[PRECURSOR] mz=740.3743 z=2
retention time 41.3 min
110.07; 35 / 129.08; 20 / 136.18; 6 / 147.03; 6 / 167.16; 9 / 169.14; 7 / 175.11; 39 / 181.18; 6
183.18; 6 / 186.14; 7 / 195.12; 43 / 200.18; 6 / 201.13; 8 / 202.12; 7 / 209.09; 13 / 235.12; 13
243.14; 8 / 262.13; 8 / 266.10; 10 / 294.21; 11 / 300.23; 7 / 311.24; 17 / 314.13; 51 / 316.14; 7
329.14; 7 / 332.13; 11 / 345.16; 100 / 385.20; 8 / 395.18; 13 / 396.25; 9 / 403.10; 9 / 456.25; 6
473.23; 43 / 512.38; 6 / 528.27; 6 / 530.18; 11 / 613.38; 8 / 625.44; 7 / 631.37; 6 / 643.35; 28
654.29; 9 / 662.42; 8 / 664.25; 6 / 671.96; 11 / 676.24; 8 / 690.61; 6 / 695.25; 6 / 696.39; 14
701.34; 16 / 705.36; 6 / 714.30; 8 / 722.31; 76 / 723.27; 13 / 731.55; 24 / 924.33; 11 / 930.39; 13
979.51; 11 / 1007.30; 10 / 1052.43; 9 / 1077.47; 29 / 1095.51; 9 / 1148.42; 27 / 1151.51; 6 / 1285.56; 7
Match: HGHAFNDLDLGKR, 0.99
Chemical formula: C64H98N22O19
Precursor mass error: -2.6 ppm
Bonds covered: 9 of 12
Observed mass: 1478.734 Da
Fragment ions: 167.16 a2+, 175.11 y1+, 195.12 b2+, 314.13 b3-H2O+, 332.13 b3+, 385.20 b4-H2O+, 403.10 b4+, 456.25 y4-NH3+, 473.23 y4+, 530.18 y9-H2O++, 643.35 y11++, 664.25 b6+, 671.96 y12++, 701.34 y6+, 731.55 p-H2O++, 930.39 y8+, 1007.30 b9+, 1077.47 y9+, 1148.42 y10+, 1285.56 y11+

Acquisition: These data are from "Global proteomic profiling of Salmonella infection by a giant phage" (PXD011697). The biological source of the sample is Salmonella phage SPN3US. Conditions of this sample: material: cells; medium: M9CA medium with glucose. The enzyme used for digestion was trypsin. The spectra were recorded on Orbitrap Fusion Lumos. Expect fragment mass errors of up to 0.5 m/z.